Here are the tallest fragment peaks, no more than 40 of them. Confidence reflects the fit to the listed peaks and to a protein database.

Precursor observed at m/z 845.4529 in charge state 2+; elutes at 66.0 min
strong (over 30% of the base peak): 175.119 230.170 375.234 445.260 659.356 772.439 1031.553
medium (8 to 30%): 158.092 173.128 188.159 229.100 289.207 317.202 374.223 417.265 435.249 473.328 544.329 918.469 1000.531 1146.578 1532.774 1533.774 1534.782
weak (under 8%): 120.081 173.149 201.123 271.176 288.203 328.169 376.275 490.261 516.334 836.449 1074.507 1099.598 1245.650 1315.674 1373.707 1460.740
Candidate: (tmt)-SGAVDLPMVTDSIR [99%]
Monoisotopic mass: 1688.8970 Da; Error: -3.4 ppm; Cleavages seen: 12 of 13; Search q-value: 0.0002; Protein match: Caldesmon 1b (I3KJ24); Protein positions: 334-347; Taxon: Oreochromis niloticus
Marked peaks:
175.119 → y1
288.203 → y2
375.234 → y3
490.261 → y4
918.469 → y8
1031.553 → y9
1146.578 → y10
1245.650 → y11
1373.707 → y13
317.202 → b1
374.223 → b2
445.260 → b3
544.329 → b4
659.356 → b5
772.439 → b6
1000.531 → b8
1099.598 → b9
1315.674 → b11
158.092 → y1-NH3
271.176 → y2-NH3
289.207 → a1
417.265 → a3
516.334 → a4
836.449 → parent-H2O^2
173.128 → internal-VT-CO
201.123 → internal-VT
229.100 → internal-PM
328.169 → internal-PMV
230.170 → cleaved tag

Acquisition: The sample originates from Oreochromis niloticus niloticus. Nile tilapia were infected with a virulent Streptococcus agalactiae strain (HN016) or its attenuated passage-derived strain (YM001), alongside uninfected controls, to study how the pathogen causes acute meningitis. Host tissues were analysed by TMT-labelled quantitative proteomics with high-pH peptide fractionation. The sample: fraction: 10. Proteins were cut into peptides with trypsin. Instrument: Q Exactive; fragmentation: HCD.